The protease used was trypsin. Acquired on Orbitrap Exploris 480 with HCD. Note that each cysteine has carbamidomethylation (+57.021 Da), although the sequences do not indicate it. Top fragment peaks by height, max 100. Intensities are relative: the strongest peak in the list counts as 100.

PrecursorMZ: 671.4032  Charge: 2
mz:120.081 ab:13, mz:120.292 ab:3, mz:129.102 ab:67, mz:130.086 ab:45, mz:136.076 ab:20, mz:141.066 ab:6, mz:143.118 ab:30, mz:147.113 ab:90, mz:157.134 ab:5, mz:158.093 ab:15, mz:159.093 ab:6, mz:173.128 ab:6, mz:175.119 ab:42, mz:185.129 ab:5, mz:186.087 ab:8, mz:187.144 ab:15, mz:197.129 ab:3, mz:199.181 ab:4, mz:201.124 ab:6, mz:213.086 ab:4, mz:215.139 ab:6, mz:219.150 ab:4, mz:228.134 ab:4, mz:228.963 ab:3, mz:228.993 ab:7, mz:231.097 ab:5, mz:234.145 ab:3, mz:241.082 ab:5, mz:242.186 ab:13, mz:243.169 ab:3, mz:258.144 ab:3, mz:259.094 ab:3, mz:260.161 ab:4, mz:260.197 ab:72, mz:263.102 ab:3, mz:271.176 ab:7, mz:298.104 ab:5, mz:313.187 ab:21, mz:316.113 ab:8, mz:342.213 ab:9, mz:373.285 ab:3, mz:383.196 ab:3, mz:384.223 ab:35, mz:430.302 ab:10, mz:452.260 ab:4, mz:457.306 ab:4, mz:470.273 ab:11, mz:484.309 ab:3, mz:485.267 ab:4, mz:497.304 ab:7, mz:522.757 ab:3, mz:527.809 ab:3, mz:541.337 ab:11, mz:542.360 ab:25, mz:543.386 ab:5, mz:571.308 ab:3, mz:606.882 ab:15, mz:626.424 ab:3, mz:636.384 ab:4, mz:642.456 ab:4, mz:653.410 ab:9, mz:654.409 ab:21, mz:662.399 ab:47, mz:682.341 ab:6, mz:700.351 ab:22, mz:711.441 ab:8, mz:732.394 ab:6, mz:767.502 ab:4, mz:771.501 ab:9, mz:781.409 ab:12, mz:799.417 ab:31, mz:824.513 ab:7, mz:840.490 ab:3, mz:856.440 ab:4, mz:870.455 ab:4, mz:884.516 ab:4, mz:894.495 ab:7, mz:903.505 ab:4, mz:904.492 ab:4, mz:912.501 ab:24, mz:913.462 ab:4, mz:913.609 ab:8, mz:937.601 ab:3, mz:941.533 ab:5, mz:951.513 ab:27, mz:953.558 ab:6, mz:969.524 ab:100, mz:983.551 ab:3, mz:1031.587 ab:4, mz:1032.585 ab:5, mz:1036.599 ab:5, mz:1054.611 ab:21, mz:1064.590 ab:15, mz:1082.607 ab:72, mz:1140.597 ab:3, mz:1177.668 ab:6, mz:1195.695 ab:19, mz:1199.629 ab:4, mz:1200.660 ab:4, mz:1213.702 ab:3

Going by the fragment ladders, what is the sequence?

Precursor m/z = 671.4032, charge = 2+, neutral mass = 1340.792 Da.

From the C-terminus, the y series, with water plus one proton (19.018) as its origin:
y1 147.113: +128.095 = K
y2 260.197: +113.084 = L/I
y3 373.285: +113.088 = L/I
y4 430.302: +57.017 = G
y5 543.386: +113.084 = L/I
y6 642.456: +99.070 = V
y7 771.501: +129.045 = E
y8 913.609: +142.108 = K(+14.02)
Subtract the last y ion from the whole peptide (MH+): 428.19 = residues not identified by this step

b ions read from the N-terminal end; the starting point is a proton (1.007):
b2 259.094: +258.087 = possibly E + E
b3 316.113: +57.019 = G
b(n) 571.308: +255.195 = residues not identified by this step
b(n) 700.351: +129.043 = E
b(n) 799.417: +99.066 = V
b(n) 912.501: +113.084 = L/I
b(n) 969.524: +57.023 = G
b(n) 1082.607: +113.083 = L/I
b(n) 1195.695: +113.088 = L/I
Interval from the last b ion to the full peptide (MH+ less H2O): 128.09 = K

b 316.113 plus y 913.609 differs from the neutral mass plus two protons by 113.08 = L/I

What the steps support is (258.087 Da)GLK[+14.0157]EVLGLLK; they leave the rest open. L = Leu or Ile.

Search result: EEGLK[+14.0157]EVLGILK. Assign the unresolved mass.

EE accounts for the 258.087 gap (calc. 258.085).
Its calculated mass is 1340.792 Da, and the precursor gives 1340.792.

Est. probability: 0.85
Peak labels:
147.113  y1
260.197  y2
373.285  y3
430.302  y4
543.386  y5
642.456  y6
771.501  y7
913.609  y8
457.306  y8++
542.360  y10++
606.882  y11++
259.094  b2
316.113  b3
571.308  b5
700.351  b6
799.417  b7
912.501  b8
969.524  b9
485.267  b9++
1082.607  b10
1195.695  b11
129.102  y1-H2O
130.086  y1-NH3
242.186  y2-H2O
243.169  y2-NH3
241.082  b2-H2O
298.104  b3-H2O
682.341  b6-H2O
781.409  b7-H2O
894.495  b8-H2O
951.513  b9-H2O
1064.590  b10-H2O
231.097  a2
941.533  a9
1054.611  a10
662.399  precursor-H2O++
484.309  LK[+14.0157]EV internal